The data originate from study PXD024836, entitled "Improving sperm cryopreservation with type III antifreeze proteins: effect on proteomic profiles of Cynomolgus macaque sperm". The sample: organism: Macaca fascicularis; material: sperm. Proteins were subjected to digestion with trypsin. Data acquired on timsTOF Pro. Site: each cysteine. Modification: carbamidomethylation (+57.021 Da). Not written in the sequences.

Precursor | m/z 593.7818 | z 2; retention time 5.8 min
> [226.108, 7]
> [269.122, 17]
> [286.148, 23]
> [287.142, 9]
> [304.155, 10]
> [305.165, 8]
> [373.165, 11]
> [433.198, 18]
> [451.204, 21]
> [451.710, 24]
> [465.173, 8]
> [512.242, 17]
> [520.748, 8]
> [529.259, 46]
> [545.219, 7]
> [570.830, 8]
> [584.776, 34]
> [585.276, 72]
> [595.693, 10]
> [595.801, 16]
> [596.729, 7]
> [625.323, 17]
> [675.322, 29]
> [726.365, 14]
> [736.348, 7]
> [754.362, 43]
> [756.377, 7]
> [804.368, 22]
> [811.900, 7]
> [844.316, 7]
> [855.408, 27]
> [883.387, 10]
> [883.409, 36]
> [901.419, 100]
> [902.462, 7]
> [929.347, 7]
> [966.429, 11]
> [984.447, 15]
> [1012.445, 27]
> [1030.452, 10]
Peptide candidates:
1. ERPELEEER, probability 0.99
Mods: none | Formula: C48H79N15O20 | Mass error: -11.4 ppm | Intensity explained: 81% | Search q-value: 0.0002 | Neutral mass: 1185.549 Da | Stretches of unproven order: none
Fragment ions:
901.419  y7
585.276  prec-NH3(2+)
529.259  y8(2+)
754.362  b6
883.409  b7
584.776  prec-H2O(2+)
675.322  y5
855.408  a7
1012.445  b8
451.710  y7(2+) isotope
286.148  b2
804.368  y6
451.204  y7(2+)
433.198  y3
512.242  b4
269.122  b2-NH3
625.323  b5
984.447  a8
726.365  a6
304.155  y2
520.748  y8-NH3(2+)
736.348  b6-H2O
545.219  y4-NH3